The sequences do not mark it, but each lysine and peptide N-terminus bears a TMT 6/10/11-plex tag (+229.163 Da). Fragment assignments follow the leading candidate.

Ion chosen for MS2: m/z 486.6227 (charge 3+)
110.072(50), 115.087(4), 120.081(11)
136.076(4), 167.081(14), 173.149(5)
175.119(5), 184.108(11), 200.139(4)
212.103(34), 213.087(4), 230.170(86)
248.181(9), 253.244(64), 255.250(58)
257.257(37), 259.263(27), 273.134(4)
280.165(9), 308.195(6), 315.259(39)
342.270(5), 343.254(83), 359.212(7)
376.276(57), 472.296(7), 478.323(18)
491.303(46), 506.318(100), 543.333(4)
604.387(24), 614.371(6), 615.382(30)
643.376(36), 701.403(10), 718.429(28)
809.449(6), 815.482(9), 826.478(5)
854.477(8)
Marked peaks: y1 +K = 376.276; y2 +D = 491.303; y3 +I = 604.387; y4 +N = 718.429; y5 +P = 815.482; b1 +I = 343.254; b2 +Y = 506.318; b3 +H = 643.376; b5 +PN = 854.477; y4-17 = 701.403; a1 = 315.259; a2 = 478.323; a3 = 615.382; a5 = 826.478; int PN-28 = 184.108; int PN = 212.103; Imm-H = 110.072; Imm-Y = 136.076; tag ion = 230.170
Interpretation: IYHPNIDK [0.99]
Calculated mass: 1456.8444 Da
Mass error: +1.3 ppm
Share of listed intensity explained: 70%
Cleavages seen: 7 of 7
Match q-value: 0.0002
Protein: E2 ubiquitin-conjugating enzyme (KIW84_056699, A0A9D4X176)
Taxon: Pisum sativum
Observed mass: 1456.846 Da
Residues whose order the peaks leave open: none

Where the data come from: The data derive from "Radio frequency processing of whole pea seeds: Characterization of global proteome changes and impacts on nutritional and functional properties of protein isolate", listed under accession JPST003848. In terms of species, the sample is from Lathyrus oleraceus subsp. oleraceus. Conditions of this sample: material: seed protein isolate. The digestion used trypsin. Instrument of acquisition: Q Exactive.